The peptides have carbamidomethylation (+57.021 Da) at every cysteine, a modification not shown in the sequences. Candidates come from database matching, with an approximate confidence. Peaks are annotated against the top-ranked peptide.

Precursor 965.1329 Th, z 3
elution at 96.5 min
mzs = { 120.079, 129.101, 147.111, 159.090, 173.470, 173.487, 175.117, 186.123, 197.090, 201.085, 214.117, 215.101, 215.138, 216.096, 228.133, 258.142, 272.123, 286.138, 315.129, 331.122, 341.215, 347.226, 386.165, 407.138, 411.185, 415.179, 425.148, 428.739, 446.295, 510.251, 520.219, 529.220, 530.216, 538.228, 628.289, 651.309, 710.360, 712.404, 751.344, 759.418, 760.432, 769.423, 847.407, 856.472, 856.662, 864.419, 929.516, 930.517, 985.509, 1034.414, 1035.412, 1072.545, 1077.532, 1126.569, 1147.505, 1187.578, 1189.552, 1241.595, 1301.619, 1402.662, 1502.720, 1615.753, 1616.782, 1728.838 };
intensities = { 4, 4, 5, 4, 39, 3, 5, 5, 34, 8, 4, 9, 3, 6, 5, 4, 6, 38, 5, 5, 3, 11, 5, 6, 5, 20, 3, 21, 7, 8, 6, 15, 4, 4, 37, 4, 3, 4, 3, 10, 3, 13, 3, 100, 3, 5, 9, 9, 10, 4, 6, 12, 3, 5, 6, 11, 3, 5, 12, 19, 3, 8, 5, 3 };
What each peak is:
129.101: y1-H2O
147.111: y1
186.123: internal-NV-CO
197.090: b2-H2O
201.085: internal-AE
214.117: internal-NV
215.101: b2
215.138: y4-NH3++
216.096: internal-TN
228.133: internal-IN
258.142: a3
272.123: internal-AAE
286.138: b3
315.129: internal-AEN
331.122: internal-TND
341.215: internal-LIN
347.226: y3
386.165: internal-AAEN
407.138: internal-CYT-H2O
411.185: internal-SEPP
415.179: b4
425.148: internal-CYT
428.739: y8++
446.295: y4
510.251: internal-PPSEV
529.220: b5
538.228: internal-CYTL
628.289: b6
651.309: y12++
759.418: y7
856.472: y8
985.509: y9
1034.414: b9-H2O
1072.545: y10
1147.505: b10-H2O
1187.578: y11
1301.619: y12
1402.662: y13
1615.753: y15
1728.838: y16
Proposed peptide: [Acetyl]-TAAENVCYTLINVTNDSEPPSEVSLK
Conf.: very strong, 99%
Modifications: acetylation on the N-terminus; Theoretical neutral mass: 2892.3699 Da; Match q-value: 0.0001; Protein's organism: Labeo rohita; Measured neutral mass: 2892.377 Da; Stretches of unproven order: T1-A2, C7-L10, N12-V13, P20-E22, S24-L25

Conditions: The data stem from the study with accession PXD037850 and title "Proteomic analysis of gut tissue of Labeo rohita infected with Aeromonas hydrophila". The sample under study is from Labeo rohita. Experimental condition: material: intestine tissue; treatment: vehicle (PBS injection); time: 48 hours post infection. Cleaved with trypsin. Peptides were fragmented with HCD and the spectra were recorded on Orbitrap Fusion.